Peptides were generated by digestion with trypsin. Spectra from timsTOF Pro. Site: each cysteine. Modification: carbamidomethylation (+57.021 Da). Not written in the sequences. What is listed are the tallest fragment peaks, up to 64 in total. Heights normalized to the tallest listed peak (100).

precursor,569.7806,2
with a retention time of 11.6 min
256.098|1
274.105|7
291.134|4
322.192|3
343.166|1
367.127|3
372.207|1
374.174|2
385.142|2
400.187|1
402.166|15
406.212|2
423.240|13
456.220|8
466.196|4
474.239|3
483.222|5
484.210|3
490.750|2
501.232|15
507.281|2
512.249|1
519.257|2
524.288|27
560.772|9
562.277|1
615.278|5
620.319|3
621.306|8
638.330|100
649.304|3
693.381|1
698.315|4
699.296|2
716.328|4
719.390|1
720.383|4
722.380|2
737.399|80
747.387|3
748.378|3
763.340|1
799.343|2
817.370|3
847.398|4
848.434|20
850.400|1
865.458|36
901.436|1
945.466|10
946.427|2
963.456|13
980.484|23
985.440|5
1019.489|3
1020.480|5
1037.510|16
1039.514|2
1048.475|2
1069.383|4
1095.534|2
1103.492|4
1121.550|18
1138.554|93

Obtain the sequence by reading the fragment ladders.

The 2+ precursor at m/z 569.7806 corresponds to a neutral mass of 1137.547 Da.

y ladder (C-terminus first), start = water + proton (19.018):
y2 322.192: +303.174 = a gap that could be F + R
y3 423.240: +101.048 = T
y4 524.288: +101.048 = T
y5 638.330: +114.042 = N
y6 737.399: +99.069 = V
y7 865.458: +128.059 = Q
y8 980.484: +115.026 = D
y9 1037.510: +57.026 = G
The gap from the last y ion to the whole peptide (MH+) is 101.04, which corresponds to T

Reading from the N-terminal end, the b series starts at a proton (1.007):
b 274.105: +273.098 = a gap that could be C(+57.02) + L/I, or S + W
b 402.166: +128.061 = Q
b 501.232: +99.066 = V
b 615.278: +114.046 = N
b 716.328: +101.050 = T
b 817.370: +101.042 = T
Difference between MH+ less water and the last b ion: 303.17 = a gap that could be F + R

That gives TGDQVNTT[gap 303.174]; these steps do not settle the rest.

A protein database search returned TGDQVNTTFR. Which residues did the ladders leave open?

Gap 303.174 -> FR (303.170)
Peptide mass: 1137.541 Da (calculated).

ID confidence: 0.99
Peak annotations:
m/z 322.192: y2
m/z 423.240: y3
m/z 524.288: y4
m/z 638.330: y5
m/z 737.399: y6
m/z 865.458: y7
m/z 980.484: y8
m/z 490.750: y8^2+
m/z 1037.510: y9
m/z 519.257: y9^2+
m/z 274.105: b3
m/z 402.166: b4
m/z 501.232: b5
m/z 615.278: b6
m/z 716.328: b7
m/z 817.370: b8
m/z 406.212: y3-17
m/z 620.319: y5-18
m/z 621.306: y5-17
m/z 719.390: y6-18
m/z 720.383: y6-17
m/z 848.434: y7-17
m/z 963.456: y8-17
m/z 1019.489: y9-18
m/z 1020.480: y9-17
m/z 256.098: b3-18
m/z 385.142: b4-17
m/z 483.222: b5-18
m/z 484.210: b5-17
m/z 698.315: b7-18
m/z 699.296: b7-17
m/z 946.427: b9-18
m/z 560.772: p-18^2+
m/z 1138.554: p
m/z 343.166: int. DQV
m/z 400.187: int. GDQV